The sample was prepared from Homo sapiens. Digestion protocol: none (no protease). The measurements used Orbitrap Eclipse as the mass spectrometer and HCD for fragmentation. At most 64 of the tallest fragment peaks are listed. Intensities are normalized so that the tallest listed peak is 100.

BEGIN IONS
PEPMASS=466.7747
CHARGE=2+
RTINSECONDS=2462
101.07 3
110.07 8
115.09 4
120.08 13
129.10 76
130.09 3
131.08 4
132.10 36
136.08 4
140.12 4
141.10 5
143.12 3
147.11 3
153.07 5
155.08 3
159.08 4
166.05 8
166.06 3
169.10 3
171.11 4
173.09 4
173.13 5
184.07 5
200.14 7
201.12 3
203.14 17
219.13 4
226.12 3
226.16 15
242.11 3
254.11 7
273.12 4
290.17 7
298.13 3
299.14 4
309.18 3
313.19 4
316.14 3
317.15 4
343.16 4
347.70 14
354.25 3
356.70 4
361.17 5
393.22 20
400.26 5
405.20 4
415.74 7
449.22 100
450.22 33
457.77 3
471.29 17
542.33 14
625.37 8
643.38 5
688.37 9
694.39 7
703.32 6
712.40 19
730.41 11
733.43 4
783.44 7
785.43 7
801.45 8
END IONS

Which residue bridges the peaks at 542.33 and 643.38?
Here the gap is 101.05, a match for threonine (T) with its residue mass of 101.05.

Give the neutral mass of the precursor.
First m/z − 1.00728, then × 2: 931.535 Da.

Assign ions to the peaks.
  132.10 y(1)
  203.14 y(2)
  290.17 y(3)
  400.26 b(4)
  471.29 b(5)
  542.33 b(6)
  643.38 b(7)
  730.41 b(8)
  801.45 b(9)
  625.37 b(7)-18
  313.19 b(7)-18^2
  712.40 b(8)-18
  356.70 b(8)-18^2
  783.44 b(9)-18
  457.77 prec-18^2

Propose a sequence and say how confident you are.
KSIAAATSAL
P(correct): 0.99
Alternatives: none found

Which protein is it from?
Talin-1 (TLN1, Q9Y490), residues 2350 to 2359 (shared; other genes: 1).

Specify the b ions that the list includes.
b4, b5, b6, b7, b8 and b9.

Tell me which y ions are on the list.
y1, y2 and y3.